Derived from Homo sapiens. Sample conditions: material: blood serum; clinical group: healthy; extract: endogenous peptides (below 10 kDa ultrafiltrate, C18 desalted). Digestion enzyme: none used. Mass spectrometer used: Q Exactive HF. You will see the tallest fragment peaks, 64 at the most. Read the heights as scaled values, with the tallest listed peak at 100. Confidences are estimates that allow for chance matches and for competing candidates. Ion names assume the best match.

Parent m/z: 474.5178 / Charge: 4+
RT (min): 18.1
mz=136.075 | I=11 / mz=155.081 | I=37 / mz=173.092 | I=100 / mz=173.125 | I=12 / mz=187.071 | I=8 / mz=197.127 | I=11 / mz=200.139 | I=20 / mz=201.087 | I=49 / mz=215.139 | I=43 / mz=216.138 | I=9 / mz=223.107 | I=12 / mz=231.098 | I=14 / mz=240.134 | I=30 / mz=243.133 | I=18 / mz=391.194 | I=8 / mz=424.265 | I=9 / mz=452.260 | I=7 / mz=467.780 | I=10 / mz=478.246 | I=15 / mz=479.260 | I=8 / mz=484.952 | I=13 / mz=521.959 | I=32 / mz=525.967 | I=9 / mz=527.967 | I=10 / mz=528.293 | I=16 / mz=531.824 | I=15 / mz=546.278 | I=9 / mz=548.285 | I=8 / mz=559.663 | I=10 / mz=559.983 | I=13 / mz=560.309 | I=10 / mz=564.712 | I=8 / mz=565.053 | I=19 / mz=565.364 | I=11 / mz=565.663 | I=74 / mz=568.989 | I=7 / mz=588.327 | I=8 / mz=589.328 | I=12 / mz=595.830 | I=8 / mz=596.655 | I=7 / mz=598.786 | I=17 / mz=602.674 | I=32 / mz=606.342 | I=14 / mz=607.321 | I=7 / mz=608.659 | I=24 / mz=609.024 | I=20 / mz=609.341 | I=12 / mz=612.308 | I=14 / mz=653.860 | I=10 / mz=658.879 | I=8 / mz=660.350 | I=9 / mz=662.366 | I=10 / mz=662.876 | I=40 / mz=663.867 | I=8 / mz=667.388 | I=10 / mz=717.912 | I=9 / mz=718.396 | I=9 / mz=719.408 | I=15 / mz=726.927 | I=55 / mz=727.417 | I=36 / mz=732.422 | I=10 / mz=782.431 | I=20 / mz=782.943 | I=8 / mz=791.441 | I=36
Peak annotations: 478.246 y4, 606.342 y5 +K, 424.265 y7++ +KL, 467.780 y8++ +S, 531.824 y9++ +K, 662.876 y11++ +FD, 726.927 y12++ +K, 484.952 y12+++, 791.441 y13++ +E, 527.967 y13+++, 565.663 y14+++ +I, 201.087 b2 +AE, 231.098 y2-H2O, 588.327 y5-H2O, 589.328 y5-NH3, 653.860 y11-H2O++, 717.912 y12-H2O++, 782.431 y13-H2O++, 782.943 y13-NH3++, 173.092 a2, 215.139 int(EI-CO), 243.133 int(EI), 391.194 int(KFD)
Best candidate: AEIEKFDKSKLKKTET - almost certain
Elemental formula: C84H143N21O28
Mass error: +0.5 ppm
Backbone bonds with an ion: 9 of 15
Neutral mass: 1894.042 Da